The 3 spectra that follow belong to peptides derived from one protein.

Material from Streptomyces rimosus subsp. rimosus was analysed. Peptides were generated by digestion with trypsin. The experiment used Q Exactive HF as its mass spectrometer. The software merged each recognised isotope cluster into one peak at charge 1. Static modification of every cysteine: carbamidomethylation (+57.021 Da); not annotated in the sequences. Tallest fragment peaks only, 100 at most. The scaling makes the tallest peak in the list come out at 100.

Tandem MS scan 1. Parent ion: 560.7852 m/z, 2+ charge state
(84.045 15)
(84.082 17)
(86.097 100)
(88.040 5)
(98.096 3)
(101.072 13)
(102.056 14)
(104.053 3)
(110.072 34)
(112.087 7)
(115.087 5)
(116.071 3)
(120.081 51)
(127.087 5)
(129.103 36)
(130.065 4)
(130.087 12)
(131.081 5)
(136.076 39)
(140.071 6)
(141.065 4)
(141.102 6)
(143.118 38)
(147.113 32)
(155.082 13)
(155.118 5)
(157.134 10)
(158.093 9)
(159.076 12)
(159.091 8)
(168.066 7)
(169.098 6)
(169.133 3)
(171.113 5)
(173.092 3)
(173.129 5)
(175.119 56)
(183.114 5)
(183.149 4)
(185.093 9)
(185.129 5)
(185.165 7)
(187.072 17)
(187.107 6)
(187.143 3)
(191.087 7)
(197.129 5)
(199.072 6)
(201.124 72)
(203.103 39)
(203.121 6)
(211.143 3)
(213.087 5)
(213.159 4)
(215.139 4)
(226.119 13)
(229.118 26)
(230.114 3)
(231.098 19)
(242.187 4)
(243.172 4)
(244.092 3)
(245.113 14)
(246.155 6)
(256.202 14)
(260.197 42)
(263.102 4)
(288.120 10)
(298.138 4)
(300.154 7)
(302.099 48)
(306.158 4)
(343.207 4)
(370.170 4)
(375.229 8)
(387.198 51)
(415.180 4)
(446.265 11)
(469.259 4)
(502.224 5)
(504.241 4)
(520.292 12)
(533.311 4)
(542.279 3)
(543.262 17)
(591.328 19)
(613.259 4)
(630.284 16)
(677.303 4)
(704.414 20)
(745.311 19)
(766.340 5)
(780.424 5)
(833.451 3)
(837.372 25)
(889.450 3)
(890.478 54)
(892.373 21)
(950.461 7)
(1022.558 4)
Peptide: TEGELATIMR
Assignment confidence: 0.99
Ion assignments: 84.045 = immonium E-H2O | 86.097 = immonium L/I | 102.056 = immonium E | 104.053 = immonium M | 112.087 = immonium R-NH3 | 158.093 = y_1-NH3 | 175.119 = y_1 | 203.103 = a_2 | 213.087 = b_2-H2O | 231.098 = b_2 | 288.120 = b_3 | 300.154 = internal GEL | 306.158 = y_2 | 520.292 = y_4 | 591.328 = y_5 | 704.414 = y_6 | 833.451 = y_7 | 890.478 = y_8

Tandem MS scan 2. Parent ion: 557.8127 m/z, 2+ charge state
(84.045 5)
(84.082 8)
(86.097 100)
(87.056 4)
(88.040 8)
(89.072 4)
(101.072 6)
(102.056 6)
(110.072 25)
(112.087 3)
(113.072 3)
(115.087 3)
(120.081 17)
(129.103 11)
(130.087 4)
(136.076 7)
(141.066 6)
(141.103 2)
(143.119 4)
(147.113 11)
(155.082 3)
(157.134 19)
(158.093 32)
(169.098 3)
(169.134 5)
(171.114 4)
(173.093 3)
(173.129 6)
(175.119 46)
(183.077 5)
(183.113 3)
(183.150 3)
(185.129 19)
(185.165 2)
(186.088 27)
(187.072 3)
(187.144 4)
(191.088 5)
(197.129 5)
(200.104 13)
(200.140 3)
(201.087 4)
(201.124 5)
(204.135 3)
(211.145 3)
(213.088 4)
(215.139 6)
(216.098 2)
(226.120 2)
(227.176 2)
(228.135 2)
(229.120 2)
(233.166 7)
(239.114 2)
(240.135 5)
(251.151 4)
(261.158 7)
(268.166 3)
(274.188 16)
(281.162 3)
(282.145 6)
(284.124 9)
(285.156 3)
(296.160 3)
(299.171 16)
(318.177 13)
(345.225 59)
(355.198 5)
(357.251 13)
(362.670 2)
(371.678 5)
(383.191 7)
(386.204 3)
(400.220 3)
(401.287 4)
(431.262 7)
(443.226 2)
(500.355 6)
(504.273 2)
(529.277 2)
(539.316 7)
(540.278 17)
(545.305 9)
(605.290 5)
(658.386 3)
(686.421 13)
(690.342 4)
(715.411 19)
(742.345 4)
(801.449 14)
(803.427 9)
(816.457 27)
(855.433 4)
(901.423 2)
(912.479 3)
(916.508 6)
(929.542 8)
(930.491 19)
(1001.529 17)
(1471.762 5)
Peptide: NALTGLNIGGGK
Assignment confidence: 0.99
Ion assignments: 84.082 = immonium K-NH3 | 86.097 = immonium L/I | 87.056 = a_1 | 129.103 = y_1-H2O | 130.087 = y_1-NH3 | 147.113 = y_1 | 158.093 = a_2 | 186.088 = b_2 | 204.135 = y_2 | 228.135 = internal IGG | 261.158 = y_3 | 281.162 = b_3-H2O | 282.145 = b_3-NH3 | 285.156 = internal GLN | 299.171 = b_3 | 318.177 = y_4 | 383.191 = b_4-NH3 | 386.204 = internal TGLN | 400.220 = b_4 | 431.262 = y_5 | 545.305 = y_6 | 658.386 = y_7 | 715.411 = y_8 | 816.457 = y_9 | 929.542 = y_10

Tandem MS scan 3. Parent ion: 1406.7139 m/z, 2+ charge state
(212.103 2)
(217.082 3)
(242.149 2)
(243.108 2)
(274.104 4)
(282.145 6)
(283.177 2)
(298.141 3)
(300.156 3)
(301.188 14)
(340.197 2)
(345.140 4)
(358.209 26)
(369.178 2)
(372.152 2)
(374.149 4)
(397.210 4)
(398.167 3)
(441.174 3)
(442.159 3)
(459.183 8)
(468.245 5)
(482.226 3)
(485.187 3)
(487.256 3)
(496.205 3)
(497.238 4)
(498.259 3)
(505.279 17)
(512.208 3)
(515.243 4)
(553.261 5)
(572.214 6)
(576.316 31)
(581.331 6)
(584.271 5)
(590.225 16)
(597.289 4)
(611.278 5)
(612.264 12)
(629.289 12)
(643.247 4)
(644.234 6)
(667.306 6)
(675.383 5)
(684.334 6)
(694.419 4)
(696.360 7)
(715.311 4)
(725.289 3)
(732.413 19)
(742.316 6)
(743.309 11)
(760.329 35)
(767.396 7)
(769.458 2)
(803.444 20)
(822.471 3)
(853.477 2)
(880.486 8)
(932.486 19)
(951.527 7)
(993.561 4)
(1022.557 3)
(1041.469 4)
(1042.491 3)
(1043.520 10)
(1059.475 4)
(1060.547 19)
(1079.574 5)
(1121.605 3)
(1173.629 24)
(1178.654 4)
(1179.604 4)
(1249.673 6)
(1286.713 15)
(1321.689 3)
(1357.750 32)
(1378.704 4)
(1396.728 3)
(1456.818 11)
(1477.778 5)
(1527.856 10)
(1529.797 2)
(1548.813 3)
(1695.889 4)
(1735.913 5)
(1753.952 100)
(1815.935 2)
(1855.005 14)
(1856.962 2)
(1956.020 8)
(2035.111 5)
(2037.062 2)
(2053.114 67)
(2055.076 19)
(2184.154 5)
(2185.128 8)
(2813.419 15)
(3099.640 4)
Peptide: AVSEGANMPTTPEAVALLQEAGVAFGPGK
Assignment confidence: 0.98
Ion assignments: 212.103 = internal GPG | 217.082 = internal SE | 242.149 = internal LQ | 243.108 = internal GAN | 274.104 = internal SEG | 282.145 = internal PTT-H2O | 283.177 = y_3-H2O | 298.141 = internal PEA | 300.156 = internal PTT | 301.188 = y_3 | 340.197 = y_4-H2O | 345.140 = internal SEGA | 358.209 = y_4 | 369.178 = b_4-H2O | 372.152 = internal EGAN | 374.149 = internal GANM | 397.210 = internal PTTP | 468.245 = internal PEAVA | 487.256 = a_6 | 497.238 = b_6-H2O | 505.279 = y_5 | 515.243 = b_6 | 576.316 = y_6 | 581.331 = internal PEAVAL | 597.289 = internal PTTPEA | 611.278 = b_7-H2O | 612.264 = b_7-NH3 | 629.289 = b_7 | 675.383 = y_7 | 732.413 = y_8 | 742.316 = b_8-H2O | 743.309 = b_8-NH3 | 760.329 = b_8 | 803.444 = y_9 | 932.486 = y_10 | 1041.469 = b_11-H2O | 1043.520 = y_11-NH3 | 1059.475 = b_11 | 1060.547 = y_11 | 1173.629 = y_12 | 1286.713 = y_13 | 1357.750 = y_14 | 1456.818 = y_15 | 1527.856 = y_16 | 1753.952 = y_18 | 1855.005 = y_19 | 2053.114 = y_21 | 2184.154 = y_22

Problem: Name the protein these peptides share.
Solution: Glutamate dehydrogenase (gdhA, A0ABY3YYN8).

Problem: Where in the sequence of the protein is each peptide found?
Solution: NALTGLNIGGGK (129-140), AVSEGANMPTTPEAVALLQEAGVAFGPGK (354-382), TEGELATIMR (410-419).

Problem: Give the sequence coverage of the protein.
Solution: Sequence coverage: 51/460 residues, 11%.